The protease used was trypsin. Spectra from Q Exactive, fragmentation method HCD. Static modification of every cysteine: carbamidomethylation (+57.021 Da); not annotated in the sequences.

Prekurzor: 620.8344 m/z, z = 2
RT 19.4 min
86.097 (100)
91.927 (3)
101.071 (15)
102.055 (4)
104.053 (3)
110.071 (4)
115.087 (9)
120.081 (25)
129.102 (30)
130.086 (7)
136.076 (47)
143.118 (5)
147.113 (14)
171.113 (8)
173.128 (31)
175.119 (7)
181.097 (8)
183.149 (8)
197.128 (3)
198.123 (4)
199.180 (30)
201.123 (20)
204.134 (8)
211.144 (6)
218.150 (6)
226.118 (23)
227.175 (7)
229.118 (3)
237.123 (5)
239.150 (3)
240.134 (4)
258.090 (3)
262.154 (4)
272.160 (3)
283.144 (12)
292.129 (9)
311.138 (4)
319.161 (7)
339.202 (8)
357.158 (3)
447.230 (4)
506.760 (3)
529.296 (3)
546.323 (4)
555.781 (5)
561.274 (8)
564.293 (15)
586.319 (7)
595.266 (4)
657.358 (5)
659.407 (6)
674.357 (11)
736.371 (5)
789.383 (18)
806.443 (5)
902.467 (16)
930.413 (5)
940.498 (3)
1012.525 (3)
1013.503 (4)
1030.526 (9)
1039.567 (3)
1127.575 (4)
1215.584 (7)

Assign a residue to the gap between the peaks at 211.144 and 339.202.
Gap of 128.058 observed, consistent with residue mass 128.059 for glutamine (Q).

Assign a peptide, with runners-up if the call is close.
LPQIN(+0.98)INGNTR (prob. 0.99)

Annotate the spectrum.
imm. L/I at 86.10 | y7 at 789.38 | y8 at 902.47 | imm. Q at 101.07 | y10^2+ at 564.29 | y6 at 674.36 | y9 at 1030.53 | a2 at 183.15 | b3 at 339.20 | y5 at 561.27 | y1 at 175.12 | b2 at 211.14 | y10-NH3^2+ at 555.78 | y9-NH3 at 1013.50 | y10 at 1127.58 | y4 at 447.23 | y9-H2O^2+ at 506.76

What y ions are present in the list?
y1, y4, y5, y6, y7, y8, y9 and y10.

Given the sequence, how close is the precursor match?
Using the theoretical m/z of 620.8359, one obtains an error of -2.3 ppm.

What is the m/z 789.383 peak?
m/z 789.383 = y7; the last 7 residues (NINGNTR), charge 1+.